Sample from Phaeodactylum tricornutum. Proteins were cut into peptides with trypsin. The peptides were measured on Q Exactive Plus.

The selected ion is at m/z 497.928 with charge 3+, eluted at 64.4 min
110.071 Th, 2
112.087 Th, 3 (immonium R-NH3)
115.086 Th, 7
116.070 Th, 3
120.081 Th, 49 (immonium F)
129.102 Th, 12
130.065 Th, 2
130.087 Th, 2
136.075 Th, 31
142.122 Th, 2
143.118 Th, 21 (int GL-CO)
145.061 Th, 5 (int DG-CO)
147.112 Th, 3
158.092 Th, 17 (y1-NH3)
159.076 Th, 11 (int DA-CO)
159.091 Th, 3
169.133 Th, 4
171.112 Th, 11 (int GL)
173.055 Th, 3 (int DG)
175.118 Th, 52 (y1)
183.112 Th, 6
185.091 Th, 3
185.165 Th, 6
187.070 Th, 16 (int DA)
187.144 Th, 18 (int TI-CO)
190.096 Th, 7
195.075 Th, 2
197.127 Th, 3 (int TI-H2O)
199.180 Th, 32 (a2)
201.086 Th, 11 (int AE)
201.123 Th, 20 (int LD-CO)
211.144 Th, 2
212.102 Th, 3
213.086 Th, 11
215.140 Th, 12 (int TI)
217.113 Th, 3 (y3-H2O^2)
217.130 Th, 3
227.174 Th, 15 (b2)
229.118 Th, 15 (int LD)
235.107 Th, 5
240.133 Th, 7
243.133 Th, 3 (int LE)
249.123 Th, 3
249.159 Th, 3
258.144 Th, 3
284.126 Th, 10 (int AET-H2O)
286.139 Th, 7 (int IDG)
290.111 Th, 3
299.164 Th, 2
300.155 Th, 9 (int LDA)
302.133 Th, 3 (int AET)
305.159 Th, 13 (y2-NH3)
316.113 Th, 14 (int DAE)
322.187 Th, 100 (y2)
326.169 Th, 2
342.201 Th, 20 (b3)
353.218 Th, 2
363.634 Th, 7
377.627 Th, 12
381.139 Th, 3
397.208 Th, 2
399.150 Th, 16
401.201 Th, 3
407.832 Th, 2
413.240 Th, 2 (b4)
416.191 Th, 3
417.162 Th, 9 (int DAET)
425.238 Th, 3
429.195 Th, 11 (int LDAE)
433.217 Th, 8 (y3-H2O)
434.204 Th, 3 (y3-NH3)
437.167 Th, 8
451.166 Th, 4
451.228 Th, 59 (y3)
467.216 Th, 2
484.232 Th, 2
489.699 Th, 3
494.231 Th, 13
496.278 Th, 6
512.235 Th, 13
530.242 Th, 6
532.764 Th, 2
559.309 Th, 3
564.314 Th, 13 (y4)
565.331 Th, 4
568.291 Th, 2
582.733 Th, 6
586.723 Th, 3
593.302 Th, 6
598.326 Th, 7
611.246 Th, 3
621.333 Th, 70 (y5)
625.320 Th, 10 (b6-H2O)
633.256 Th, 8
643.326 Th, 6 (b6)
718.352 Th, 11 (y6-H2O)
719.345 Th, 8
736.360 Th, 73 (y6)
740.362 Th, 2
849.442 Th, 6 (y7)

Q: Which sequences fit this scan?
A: LLDAETIDGLEFR, probability 99%

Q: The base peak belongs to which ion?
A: m/z 322.187, ion y2, the last 2 residues (FR), charge 1+.

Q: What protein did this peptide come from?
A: ATP-dependent zinc metalloprotease FtsH (ftsH, A0A6B9XNC3), residues 599 to 611.